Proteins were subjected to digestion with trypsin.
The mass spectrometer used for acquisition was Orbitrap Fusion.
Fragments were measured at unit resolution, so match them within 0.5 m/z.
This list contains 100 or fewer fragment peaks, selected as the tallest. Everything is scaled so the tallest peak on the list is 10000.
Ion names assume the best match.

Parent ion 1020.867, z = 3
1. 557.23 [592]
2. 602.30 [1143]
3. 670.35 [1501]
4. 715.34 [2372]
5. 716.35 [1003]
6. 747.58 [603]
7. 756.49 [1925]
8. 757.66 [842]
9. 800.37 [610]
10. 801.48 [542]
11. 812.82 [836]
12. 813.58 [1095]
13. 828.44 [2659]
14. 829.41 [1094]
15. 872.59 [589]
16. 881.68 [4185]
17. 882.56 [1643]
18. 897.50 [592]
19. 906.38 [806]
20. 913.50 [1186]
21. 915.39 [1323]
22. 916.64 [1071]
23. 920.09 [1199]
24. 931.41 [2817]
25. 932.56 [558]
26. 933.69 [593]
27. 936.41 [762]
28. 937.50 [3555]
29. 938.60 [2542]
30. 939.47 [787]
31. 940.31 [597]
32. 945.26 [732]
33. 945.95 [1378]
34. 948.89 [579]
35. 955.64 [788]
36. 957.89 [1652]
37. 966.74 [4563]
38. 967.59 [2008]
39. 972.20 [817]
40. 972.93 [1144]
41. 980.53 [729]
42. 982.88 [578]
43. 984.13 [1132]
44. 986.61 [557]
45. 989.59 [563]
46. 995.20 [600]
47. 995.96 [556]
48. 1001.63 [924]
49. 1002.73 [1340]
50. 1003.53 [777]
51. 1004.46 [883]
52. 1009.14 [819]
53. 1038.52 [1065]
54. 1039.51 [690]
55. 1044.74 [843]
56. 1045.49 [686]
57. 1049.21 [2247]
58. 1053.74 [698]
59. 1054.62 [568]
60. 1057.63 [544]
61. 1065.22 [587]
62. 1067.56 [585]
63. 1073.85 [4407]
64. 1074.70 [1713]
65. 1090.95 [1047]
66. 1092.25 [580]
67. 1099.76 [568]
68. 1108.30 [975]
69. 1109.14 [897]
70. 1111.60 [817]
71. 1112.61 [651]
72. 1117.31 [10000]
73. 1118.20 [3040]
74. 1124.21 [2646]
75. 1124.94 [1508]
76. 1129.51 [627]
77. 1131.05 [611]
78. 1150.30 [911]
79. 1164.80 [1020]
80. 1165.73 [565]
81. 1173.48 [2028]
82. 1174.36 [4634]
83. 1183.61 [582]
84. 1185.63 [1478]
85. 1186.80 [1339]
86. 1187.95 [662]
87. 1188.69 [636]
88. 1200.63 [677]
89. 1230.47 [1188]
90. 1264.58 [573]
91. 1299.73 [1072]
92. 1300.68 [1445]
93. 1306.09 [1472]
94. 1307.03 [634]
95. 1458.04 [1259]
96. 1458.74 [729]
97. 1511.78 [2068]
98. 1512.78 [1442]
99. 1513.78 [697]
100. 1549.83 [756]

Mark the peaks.
ion	m/z
y21^2	1117.31
y18^2	966.74
y20^2	1073.85
y16^2	881.68
y9	937.50
b7	828.44
b6	715.34
y14	1511.78
y22^2	1173.48
y14^2	756.49
y6	670.35
y11	1185.63
y12	1300.68
y14 iso1	1512.78
y11 iso1	1186.80
b8	915.39
b27^2	1458.04
y23^2	1230.47
b5	602.30
b7 iso1	829.41
b12	1299.73
y10	1038.52
y22-H2O^2	1164.80
b6 iso1	716.35
y15^2	812.82
b14	1549.83
y10 iso1	1039.51
b11	1200.63
b10	1129.51
b8-H2O	897.50
b23^2	1264.58

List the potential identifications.
1. LLSHC[Trioxidation]LLSTLAVHLPNDFTPAVHASLDK (prob. 85%)

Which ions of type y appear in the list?
y6, y9, y10, y11, y12, y14, y15, y16, y18, y20, y21, y22 and y23.

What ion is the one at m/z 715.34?
Peak m/z 715.34 -> b6: the first 6 residues (LLSHCL), charge 1+.

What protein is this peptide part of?
Hemoglobin subunit alpha (HBA, P01958), residues 101 to 128 (other genes whose proteins hold it: 3).

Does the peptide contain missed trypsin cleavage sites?
No, none.